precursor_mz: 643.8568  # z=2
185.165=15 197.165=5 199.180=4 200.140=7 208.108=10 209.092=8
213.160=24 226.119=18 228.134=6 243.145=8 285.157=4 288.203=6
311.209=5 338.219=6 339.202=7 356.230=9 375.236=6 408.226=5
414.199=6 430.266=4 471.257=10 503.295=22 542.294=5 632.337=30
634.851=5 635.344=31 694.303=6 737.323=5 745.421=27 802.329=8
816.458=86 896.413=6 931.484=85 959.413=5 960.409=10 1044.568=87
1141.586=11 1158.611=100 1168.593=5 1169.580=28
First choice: KNLDAIEQSIR (99%)
Chemical formula: C54H95N17O19
Mass error: +0.0 ppm
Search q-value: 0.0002
Protein match: LipD protein, putative (CT2049, Q8KAV2)
Organism: Chlorobaculum tepidum
Order not fixed by the main ion series: I10-R11
Fragment ions: y10 (1158.611) | y9 (1044.568) | y7 (816.458) | y8 (931.484) | precursor-NH3²⁺ (635.344) | y5 (632.337) | y6 (745.421) | y4 (503.295) | b2-NH3 (226.119) | y10-NH3 (1141.586) | b4 (471.257) | b3 (356.230) | b2 (243.145) | internal NL-CO (200.140) | b3-NH3 (339.202) | y3 (375.236) | internal NL (228.134) | b3-H2O (338.219) | y2 (288.203) | internal NLDA (414.199) | precursor-H2O²⁺ (634.851) | b5 (542.294)

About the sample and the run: This sample is of Chlorobaculum tepidum TLS origin. The sample: material: extracellular sulfur globules; time: 20 hours post incubation. Protease used: trypsin. Fragmentation by HCD.